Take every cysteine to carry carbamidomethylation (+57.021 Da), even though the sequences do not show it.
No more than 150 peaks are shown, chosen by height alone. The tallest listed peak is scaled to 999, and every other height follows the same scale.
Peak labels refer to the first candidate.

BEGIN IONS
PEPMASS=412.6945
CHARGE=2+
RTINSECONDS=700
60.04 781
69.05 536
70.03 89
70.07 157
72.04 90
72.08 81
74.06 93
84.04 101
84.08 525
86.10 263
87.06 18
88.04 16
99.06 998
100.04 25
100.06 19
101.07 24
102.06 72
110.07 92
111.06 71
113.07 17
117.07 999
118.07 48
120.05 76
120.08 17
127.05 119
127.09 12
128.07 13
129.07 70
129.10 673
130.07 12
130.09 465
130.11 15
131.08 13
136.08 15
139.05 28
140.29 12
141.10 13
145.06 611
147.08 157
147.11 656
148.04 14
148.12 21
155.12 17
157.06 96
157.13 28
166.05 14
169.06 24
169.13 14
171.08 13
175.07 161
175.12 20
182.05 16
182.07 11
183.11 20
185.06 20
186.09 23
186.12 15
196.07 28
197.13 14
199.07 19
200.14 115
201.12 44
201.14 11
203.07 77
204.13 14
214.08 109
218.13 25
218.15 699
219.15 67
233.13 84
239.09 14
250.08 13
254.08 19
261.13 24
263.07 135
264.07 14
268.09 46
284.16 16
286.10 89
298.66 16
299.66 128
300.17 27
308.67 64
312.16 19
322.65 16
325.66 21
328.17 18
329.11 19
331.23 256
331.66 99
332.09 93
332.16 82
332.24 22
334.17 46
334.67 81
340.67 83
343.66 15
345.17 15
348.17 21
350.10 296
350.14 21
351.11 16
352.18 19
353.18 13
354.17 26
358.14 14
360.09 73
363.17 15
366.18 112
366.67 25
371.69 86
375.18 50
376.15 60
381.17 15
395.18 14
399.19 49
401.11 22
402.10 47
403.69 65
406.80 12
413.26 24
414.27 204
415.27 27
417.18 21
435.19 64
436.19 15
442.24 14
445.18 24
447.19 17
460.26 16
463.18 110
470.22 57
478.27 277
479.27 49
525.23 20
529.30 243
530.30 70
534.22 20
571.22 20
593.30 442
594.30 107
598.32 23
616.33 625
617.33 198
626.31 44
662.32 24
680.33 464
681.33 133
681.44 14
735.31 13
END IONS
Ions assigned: [(147.11, "y(1)+"), (218.15, "y(2)+"), (331.23, "y(3)+"), (478.27, "y(4)+"), (593.30, "y(5)+"), (680.33, "y(6)+"), (340.67, "y(6)++"), (145.06, "b(2)+"), (129.10, "y(1)-H2O+"), (130.09, "y(1)-NH3+"), (200.14, "y(2)-H2O+"), (201.12, "y(2)-NH3+"), (414.27, "y(4)-CH4SO+"), (529.30, "y(5)-CH4SO+"), (616.33, "y(6)-CH4SO+"), (662.32, "y(6)-H2O+"), (308.67, "y(6)-CH4SO++"), (331.66, "y(6)-H2O++"), (375.18, "y(7)-H2O++"), (127.05, "b(2)-H2O+"), (214.08, "b(3)-H2O+"), (329.11, "b(4)-H2O+"), (117.07, "a(2)+"), (403.69, "precursor-H2O++"), (147.08, "int SS-CO"), (157.06, "int SS-H2O"), (175.07, "int SS"), (185.06, "int SD-H2O"), (203.07, "int SD"), (233.13, "int M(ox)I-CO"), (261.13, "int M(ox)I"), (263.07, "int DM(ox)"), (332.09, "int SDM(ox)-H2O"), (332.16, "int M(ox)IA"), (350.10, "int SDM(ox)"), (376.15, "int DM(ox)I"), (447.19, "int DM(ox)IA"), (463.18, "int SDM(ox)I"), (60.04, "imm S"), (84.08, "imm K-NH3"), (86.10, "imm L/I"), (88.04, "imm D"), (118.07, "a(2)+ isotope"), (130.11, "y(1)-H2O+ isotope"), (148.12, "y(1)+ isotope"), (201.14, "y(2)-H2O+ isotope"), (219.15, "y(2)+ isotope"), (264.07, "int DM(ox) isotope"), (351.11, "int SDM(ox) isotope"), (415.27, "y(4)-CH4SO+ isotope"), (479.27, "y(4)+ isotope"), (530.30, "y(5)-CH4SO+ isotope"), (594.30, "y(5)+ isotope"), (617.33, "y(6)-CH4SO+ isotope"), (681.33, "y(6)+ isotope")]
Leading candidate: GSSDM(ox)IAK (0.99)
Matched intensity: 70% | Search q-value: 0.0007 | Measured neutral mass: 823.374 Da | Order taken from the database: G1-S2

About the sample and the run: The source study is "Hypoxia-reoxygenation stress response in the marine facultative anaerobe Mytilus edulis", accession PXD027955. Species: Mytilus edulis. Sample details: material: digestive gland mitochondria; extract: phosphoprotein enrichment; treatment: hypoxia-reoxygenation (10 min anoxia, 15 min reoxygenation). Cleaved with trypsin. Analysis was carried out on Q Exactive.